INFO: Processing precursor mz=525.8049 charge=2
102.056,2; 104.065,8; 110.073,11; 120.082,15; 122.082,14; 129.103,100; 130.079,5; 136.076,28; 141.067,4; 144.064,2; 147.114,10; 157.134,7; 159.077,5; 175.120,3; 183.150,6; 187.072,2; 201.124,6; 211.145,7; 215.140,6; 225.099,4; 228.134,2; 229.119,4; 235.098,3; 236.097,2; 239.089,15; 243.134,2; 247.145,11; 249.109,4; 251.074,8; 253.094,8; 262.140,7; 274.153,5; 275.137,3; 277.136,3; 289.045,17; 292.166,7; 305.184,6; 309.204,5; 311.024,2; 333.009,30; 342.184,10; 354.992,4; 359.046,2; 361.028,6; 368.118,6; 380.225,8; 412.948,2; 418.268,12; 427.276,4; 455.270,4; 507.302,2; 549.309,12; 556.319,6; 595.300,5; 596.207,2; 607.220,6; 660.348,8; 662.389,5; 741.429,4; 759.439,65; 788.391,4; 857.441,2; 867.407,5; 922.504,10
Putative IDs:
* KYPLMLGTK, probability 0.99
PTMs: none; Formula: C49H83N11O12S; Calculated mass: 1049.5943 Da; Share of listed intensity explained: 51%; Bonds covered: 7 of 8; Protein match: Isocitrate dehydrogenase [NADP] (GSPATT00005218001, A0BPK2); Location: 216-224; Protein's organism: Paramecium tetraurelia; Residues the ladder does not order: G7-T8
What each peak is: 147.114 y1 +K; 305.184 y3 +GT; 418.268 y4 +L; 549.309 y5 +M; 662.389 y6 +L; 759.439 y7 +P; 380.225 y7^2; 922.504 y8 +Y; 292.166 b2 +KY; 129.103 y1-H2O; 201.124 y4-NH3^2; 741.429 y7-H2O; 274.153 b2-H2O; 275.137 b2-NH3; 342.184 internal PLM; 455.270 internal PLML; 136.076 imm. Y

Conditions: Source species: Paramecium tetraurelia. The proteins had been digested by trypsin. Measurements were performed with Q Exactive as the instrument.